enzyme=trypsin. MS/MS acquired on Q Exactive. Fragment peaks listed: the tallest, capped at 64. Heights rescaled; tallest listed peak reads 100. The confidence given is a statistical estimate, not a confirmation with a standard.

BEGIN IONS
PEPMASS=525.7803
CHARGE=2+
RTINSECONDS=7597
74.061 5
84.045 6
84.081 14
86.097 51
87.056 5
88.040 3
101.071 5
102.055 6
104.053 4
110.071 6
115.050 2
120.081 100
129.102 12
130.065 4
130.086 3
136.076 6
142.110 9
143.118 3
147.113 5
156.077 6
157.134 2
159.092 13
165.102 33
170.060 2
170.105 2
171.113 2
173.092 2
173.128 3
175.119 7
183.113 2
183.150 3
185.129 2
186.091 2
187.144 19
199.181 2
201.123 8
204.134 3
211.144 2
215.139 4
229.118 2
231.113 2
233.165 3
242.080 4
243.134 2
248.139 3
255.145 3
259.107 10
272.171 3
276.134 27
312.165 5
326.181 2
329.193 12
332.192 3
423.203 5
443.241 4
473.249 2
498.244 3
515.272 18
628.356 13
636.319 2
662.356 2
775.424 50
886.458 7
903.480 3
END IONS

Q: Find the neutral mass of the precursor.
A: It is 1049.546 Da, since (m/z − 1.00728) × 2 gives that value.

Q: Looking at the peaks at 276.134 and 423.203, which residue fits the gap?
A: The gap is 147.069, which matches phenylalanine (F), residue mass 147.068.

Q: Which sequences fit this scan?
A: FQFLWGPR (confidence 99%)

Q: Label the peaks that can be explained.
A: 120.081 imm(F), 86.097 imm(L/I), 775.424 y6, 276.134 b2, 515.272 y4, 628.356 y5, 159.092 imm(W), 329.193 y3, 259.107 b2-NH3, 175.119 y1, 886.458 y7-NH3, 84.045 imm(Q-NH3), 423.203 b3, 101.071 imm(Q), 312.165 y3-NH3, 903.480 y7, 255.145 y2-NH3, 272.171 y2, 248.139 a2, 498.244 y4-NH3

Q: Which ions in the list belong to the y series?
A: y1, y2, y3, y4, y5, y6 and y7.

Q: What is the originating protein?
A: Melanoma-associated antigen B2 (MAGEB2, O15479, Homo sapiens), residues 271 to 278.

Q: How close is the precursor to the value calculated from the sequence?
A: The expected m/z is 525.7796, making the error +1.3 ppm.

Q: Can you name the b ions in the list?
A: b2 and b3.